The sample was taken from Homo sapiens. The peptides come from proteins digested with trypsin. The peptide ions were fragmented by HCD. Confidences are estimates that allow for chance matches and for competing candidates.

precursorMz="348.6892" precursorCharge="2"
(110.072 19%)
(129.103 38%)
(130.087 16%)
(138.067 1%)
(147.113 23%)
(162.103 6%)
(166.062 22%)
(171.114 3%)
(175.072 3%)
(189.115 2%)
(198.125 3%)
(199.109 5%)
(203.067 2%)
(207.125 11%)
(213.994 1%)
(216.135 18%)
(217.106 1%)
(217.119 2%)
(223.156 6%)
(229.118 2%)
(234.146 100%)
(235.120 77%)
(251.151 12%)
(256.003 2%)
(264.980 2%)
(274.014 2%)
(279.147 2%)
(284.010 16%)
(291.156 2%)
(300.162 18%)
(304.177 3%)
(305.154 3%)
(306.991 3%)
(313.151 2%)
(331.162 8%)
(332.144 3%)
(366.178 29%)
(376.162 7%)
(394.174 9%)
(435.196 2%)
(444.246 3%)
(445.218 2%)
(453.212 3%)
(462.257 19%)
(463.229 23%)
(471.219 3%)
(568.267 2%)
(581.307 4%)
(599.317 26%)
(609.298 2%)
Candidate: PHLDSK
Confidence: 90%
Modifications: none
Molecular formula: C30H49N9O10
Precursor mass error: +5.2 ppm
Share of listed intensity explained: 82%
Cleavages seen: 4 of 5
Protein's organism: Homo sapiens
Order not fixed by the main ion series: L3-D4
Peak assignments: 110.07: H immonium, 129.10: y1-H2O, 130.09: y1-NH3, 147.11: y1, 175.07: internal DS-CO, 203.07: internal DS, 207.13: a2, 216.14: y2-H2O, 217.12: y2-NH3, 223.16: internal HL-CO, 229.12: internal LD, 234.15: y2, 235.12: b2, 251.15: internal HL, 291.16: y5-H2O++, 300.16: y5++, 331.16: y3-H2O, 332.14: y3-NH3, 366.18: internal HLD, 444.25: y4-H2O, 445.22: b4-H2O, 453.21: internal HLDS, 462.26: y4, 463.23: b4, 581.31: y5-H2O, 599.32: y5